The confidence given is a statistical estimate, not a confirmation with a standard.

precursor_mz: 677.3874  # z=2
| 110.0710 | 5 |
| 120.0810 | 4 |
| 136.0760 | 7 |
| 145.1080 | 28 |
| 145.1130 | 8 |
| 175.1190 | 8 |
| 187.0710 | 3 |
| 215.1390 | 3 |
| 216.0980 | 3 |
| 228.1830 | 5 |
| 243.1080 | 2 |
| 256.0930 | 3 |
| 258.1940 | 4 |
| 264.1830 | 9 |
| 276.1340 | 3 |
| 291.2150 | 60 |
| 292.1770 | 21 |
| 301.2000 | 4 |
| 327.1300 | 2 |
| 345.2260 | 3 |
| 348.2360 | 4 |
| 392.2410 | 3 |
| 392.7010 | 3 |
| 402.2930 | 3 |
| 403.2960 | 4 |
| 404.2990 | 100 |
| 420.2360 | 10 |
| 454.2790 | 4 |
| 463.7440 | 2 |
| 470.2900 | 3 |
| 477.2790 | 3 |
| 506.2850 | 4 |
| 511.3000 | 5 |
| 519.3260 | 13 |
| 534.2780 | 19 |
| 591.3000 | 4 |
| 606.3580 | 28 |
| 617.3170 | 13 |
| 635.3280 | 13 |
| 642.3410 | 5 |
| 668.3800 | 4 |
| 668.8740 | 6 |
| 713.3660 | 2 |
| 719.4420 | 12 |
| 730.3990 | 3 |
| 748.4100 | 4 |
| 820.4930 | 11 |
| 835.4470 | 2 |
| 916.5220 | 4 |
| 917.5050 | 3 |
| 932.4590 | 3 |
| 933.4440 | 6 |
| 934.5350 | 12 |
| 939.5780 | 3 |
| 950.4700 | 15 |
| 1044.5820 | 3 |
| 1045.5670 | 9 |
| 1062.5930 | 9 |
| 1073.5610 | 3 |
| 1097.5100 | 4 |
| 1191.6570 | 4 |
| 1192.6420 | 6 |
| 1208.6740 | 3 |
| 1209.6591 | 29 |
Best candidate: [iTRAQ4plex]-FQNTLSDLK[iTRAQ4plex]
Confidence: near certain, 99%
Calculated mass: 1352.7544 Da
Precursor error: +4.4 ppm
Precursor neutral mass: 1352.760 Da
Cleavage: one end was not made by the enzyme
Order taken from the database: none
Identified fragments: 291.2150: y1, 404.2990: y2, 519.3260: y3, 606.3580: y4, 719.4420: y5, 820.4930: y6, 934.5350: y7, 1062.5930: y8, 292.1770: b1, 420.2360: b2, 534.2780: b3, 635.3280: b4, 748.4100: b5, 835.4470: b6, 950.4700: b7, 916.5220: y7-H2O, 917.5050: y7-NH3, 1044.5820: y8-H2O, 1045.5670: y8-NH3, 617.3170: b4-H2O, 730.3990: b5-H2O, 932.4590: b7-H2O, 933.4440: b7-NH3, 264.1830: a1, 392.2410: a2, 506.2850: a3, 668.3800: parent-H2O^2, 668.8740: parent-NH3^2, 215.1390: int(TL), 216.0980: int(NT), 243.1080: int(QN), 120.0810: immonium F, 145.1080: tag ion

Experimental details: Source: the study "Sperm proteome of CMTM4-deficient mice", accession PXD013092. The sample was prepared from Mus musculus. The proteins were cleaved with trypsin. The spectra were recorded on Q Exactive.